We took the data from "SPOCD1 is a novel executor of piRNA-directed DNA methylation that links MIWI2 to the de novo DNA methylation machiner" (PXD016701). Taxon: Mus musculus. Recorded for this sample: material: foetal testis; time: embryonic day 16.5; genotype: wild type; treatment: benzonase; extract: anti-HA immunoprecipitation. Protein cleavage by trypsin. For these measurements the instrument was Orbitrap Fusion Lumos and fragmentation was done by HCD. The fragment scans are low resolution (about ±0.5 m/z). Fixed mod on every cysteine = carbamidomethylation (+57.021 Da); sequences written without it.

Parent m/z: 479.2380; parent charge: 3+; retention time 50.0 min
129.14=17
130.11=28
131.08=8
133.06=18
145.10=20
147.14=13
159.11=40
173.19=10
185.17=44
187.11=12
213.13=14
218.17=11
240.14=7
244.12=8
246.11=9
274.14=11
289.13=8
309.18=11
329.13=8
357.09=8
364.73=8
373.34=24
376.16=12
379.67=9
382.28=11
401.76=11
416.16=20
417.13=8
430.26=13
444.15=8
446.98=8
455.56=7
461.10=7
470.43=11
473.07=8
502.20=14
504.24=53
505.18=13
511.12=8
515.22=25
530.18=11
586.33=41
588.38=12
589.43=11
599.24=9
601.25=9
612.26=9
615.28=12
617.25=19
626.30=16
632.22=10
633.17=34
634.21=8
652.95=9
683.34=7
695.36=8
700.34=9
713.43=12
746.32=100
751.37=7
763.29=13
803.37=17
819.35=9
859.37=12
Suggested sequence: KQCISWEGASAAK
Probability: 99%
Modified residues: only the fixed ones | Molecular formula: C61H98N18O20S | Monoisotopic mass: 1434.6925 Da | Mass error: -0.3 ppm | Cleavages seen: 8 of 12 | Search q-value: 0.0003 | Protein: Nuclear exosome regulator NRDE2 (Nrde2, Q80XC6) | Location: 209-221 | Neutral mass: 1434.692 Da
Fragment assignments:
129.14=17 "b2 2+ or y1-H2O"
130.11=28 "?"
131.08=8 "?"
133.06=18 "?"
145.10=20 "y3 2+"
147.14=13 "y1"
159.11=40 "immonium W"
173.19=10 "?"
185.17=44 "?"
187.11=12 "?"
213.13=14 "?"
218.17=11 "y2"
240.14=7 "b2-NH3"
244.12=8 "?"
246.11=9 "?"
274.14=11 "?"
289.13=8 "y3"
309.18=11 "b5 2+"
329.13=8 "?"
357.09=8 "?"
364.73=8 "?"
373.34=24 "?"
376.16=12 "y4"
379.67=9 "?"
382.28=11 "?"
401.76=11 "?"
416.16=20 "?"
417.13=8 "?"
430.26=13 "?"
444.15=8 "?"
446.98=8 "?"
455.56=7 "?"
461.10=7 "?"
470.43=11 "?"
473.07=8 "?"
502.20=14 "?"
504.24=53 "y6"
505.18=13 "y6 13C"
511.12=8 "?"
515.22=25 "?"
530.18=11 "b4"
586.33=41 "?"
588.38=12 "?"
589.43=11 "?"
599.24=9 "b5-H2O"
601.25=9 "?"
612.26=9 "?"
615.28=12 "?"
617.25=19 "b5"
626.30=16 "?"
632.22=10 "?"
633.17=34 "y7"
634.21=8 "y7 13C"
652.95=9 "?"
683.34=7 "?"
695.36=8 "?"
700.34=9 "?"
713.43=12 "?"
746.32=100 "?"
751.37=7 "?"
763.29=13 "?"
803.37=17 "b6"
819.35=9 "y8"
859.37=12 "?"